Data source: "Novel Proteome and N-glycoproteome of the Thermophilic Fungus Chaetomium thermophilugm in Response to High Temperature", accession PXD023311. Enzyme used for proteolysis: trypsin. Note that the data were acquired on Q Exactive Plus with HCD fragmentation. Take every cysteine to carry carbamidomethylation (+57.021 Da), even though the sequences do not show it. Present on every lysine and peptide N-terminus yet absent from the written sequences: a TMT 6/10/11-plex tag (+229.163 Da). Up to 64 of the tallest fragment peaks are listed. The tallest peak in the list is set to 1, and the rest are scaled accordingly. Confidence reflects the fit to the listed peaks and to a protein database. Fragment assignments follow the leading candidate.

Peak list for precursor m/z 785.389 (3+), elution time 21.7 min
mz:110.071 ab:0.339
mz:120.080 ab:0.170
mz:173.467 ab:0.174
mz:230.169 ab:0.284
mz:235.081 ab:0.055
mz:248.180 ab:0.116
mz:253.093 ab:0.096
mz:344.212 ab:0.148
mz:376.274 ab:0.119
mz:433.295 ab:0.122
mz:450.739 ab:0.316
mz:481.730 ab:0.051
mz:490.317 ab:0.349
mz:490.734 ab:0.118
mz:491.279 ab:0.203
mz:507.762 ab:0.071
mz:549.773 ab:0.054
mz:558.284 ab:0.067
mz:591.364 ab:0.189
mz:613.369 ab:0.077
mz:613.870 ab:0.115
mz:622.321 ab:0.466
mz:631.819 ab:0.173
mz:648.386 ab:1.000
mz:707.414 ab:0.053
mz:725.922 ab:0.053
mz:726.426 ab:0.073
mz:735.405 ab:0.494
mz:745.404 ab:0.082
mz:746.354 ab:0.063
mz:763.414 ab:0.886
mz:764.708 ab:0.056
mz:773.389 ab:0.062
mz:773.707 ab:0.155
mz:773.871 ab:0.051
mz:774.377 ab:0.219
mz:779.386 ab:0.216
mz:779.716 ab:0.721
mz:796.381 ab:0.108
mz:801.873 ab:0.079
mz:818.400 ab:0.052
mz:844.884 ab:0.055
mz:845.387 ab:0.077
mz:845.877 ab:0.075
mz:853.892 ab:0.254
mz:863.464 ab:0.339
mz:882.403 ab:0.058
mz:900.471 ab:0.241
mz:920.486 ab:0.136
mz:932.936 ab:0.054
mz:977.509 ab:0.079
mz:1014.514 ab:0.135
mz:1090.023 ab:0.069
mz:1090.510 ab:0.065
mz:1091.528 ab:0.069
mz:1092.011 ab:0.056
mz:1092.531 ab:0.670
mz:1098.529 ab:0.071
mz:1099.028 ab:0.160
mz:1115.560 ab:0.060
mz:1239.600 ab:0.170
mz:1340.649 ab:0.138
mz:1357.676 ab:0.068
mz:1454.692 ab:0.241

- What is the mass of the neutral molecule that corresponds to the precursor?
  The expression (m/z − 1.00728) × 3 evaluates to 2353.145 Da.

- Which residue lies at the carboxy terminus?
  Lysine (K).

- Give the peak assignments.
  376.274  y1 +K
433.295  y2 +G
490.317  y3 +G
591.364  y4 +T
648.386  y5 +G
763.414  y6 +D
900.471  y7 +H
450.739  y7²⁺
1014.514  y8 +N
507.762  y8²⁺
1115.560  y9 +T
558.284  y9²⁺
631.819  y10²⁺ +F
746.354  y13²⁺ +GGD
344.212  b1 +N
491.279  b2 +F
622.321  b3 +M
735.405  b4 +I
863.464  b5 +Q
920.486  b6 +G
977.509  b7 +G
1092.531  b8 +D
1239.600  b9 +F
1340.649  b10 +T
1454.692  b11 +N
796.381  b12²⁺ +H
853.892  b13²⁺ +D
882.403  b14²⁺ +G
745.404  y6-H2O
1098.529  y9-NH3
549.773  y9-NH3²⁺
801.873  y14-NH3²⁺
844.884  b13-H2O²⁺
707.414  a4
779.386  precursor-H2O³⁺
779.716  precursor-NH3³⁺
253.093  int HD
110.071  imm. H
120.080  imm. F
230.169  intact tag
845.387  b13-H2O²⁺+i

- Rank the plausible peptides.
  1. NFMIQGGDFTNHDGTGGK (confident, 99%)

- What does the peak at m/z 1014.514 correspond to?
  The peak at m/z 1014.514 is y8: the last 8 residues (NHDGTGGK), charge 1+.

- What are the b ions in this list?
  b1, b2, b3, b4, b5, b6, b7, b8, b9, b10, b11, b12, b13 and b14.